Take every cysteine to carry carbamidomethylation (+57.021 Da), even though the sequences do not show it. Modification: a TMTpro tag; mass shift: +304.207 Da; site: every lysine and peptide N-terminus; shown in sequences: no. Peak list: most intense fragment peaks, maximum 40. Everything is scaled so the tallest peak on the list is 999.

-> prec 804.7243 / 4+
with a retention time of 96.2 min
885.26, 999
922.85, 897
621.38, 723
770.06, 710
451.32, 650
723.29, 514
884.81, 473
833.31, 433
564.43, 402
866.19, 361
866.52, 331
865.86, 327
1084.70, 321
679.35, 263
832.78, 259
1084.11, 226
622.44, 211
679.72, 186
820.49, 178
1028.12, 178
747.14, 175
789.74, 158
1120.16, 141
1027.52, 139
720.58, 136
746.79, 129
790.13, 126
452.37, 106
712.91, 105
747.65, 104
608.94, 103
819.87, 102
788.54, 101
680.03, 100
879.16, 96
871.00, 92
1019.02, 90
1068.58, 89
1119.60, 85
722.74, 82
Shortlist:
1. KAM(ox)LGDIATLTGGTVIAEEVGLK | firm, 99%
Formula: C124[13C]21H250N28[15N]6O43S; Theoretical neutral mass: 3214.8668 Da; Share of listed intensity explained: 29%; Protein match: Chaperonin GroEL (groEL, A0A291QDT9); Stretches of unproven order: K1-L4, G5-A8, T9-L10, G12-V15
Ions assigned: y1 451.32; y2 564.43; y3 621.38; y4 720.58; y13^2+ 789.74; b4 1068.58; b8^2+ 712.91; b11^2+ 871.00; b15^2+ 1027.52; b16^2+ 1084.11; b17^2+ 1119.60; y1 isotope 452.37; y3 isotope 622.44

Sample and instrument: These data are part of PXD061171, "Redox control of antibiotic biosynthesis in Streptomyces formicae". The material is from Streptomyces formicae. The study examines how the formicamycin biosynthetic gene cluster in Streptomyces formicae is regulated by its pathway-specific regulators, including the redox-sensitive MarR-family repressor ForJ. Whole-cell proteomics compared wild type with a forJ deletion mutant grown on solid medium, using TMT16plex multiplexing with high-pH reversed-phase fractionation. Sample details: material: whole-cell biomass; medium: SFM agar; time: 5 days growth. For digestion, trypsin was used. Note that the data were acquired on Orbitrap Eclipse with CID fragmentation. Fragment m/z values are accurate only to about 0.5.